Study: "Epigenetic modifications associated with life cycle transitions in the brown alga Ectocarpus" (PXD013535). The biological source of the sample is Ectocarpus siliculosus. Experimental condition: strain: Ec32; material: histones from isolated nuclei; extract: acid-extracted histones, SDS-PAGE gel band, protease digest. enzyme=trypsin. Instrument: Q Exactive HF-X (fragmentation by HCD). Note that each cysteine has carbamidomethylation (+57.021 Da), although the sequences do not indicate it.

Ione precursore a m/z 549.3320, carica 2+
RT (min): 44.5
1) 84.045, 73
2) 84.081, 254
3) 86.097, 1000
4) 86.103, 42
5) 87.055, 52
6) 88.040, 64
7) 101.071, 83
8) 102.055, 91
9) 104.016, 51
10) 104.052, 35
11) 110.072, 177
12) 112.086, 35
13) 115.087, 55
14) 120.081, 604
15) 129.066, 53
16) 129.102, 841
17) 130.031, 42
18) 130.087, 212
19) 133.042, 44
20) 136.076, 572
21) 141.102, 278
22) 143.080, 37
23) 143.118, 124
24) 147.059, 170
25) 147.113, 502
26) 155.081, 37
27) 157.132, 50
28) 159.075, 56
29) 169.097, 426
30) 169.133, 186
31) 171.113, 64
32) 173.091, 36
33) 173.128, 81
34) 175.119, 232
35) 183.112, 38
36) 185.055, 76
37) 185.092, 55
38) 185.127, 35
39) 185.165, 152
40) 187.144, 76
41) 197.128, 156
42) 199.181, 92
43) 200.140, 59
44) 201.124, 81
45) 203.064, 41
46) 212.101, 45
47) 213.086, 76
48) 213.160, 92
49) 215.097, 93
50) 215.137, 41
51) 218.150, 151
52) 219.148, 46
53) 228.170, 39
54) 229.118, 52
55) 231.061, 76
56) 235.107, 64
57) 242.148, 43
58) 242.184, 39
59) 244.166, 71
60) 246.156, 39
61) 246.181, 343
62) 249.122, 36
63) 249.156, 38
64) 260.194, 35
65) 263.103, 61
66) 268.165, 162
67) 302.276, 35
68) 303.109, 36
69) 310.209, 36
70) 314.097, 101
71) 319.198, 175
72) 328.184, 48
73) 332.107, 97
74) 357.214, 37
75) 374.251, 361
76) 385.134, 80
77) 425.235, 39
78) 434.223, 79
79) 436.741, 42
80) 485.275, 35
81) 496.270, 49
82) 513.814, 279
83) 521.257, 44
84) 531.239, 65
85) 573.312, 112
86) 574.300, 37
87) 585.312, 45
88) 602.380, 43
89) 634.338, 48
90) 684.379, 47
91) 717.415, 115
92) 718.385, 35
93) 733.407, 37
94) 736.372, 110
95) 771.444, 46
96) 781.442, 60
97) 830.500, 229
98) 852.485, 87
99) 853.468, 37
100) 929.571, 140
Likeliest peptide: APVLDLKDVK
Estimated probability: 0.99
Runners-up: none
Mods: none; Formula: C50H88N12O15; Share of listed intensity explained: 42%; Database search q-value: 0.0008; Taxon: Ectocarpus siliculosus; Termini: one end was not made by the enzyme
Fragment assignments: {"y1": 147.11, "y2": 246.18, "y6": 717.42, "y7": 830.50, "y8": 929.57, "y9^2": 513.81, "b2": 169.10, "b3": 268.17, "b8": 852.49, "y1-H2O": 129.10, "y1-NH3": 130.09, "y2-H2O": 228.17, "a2": 141.10, "DLK internal": 357.21, "immonium K-NH3": 84.08, "immonium L/I": 86.10, "immonium D": 88.04}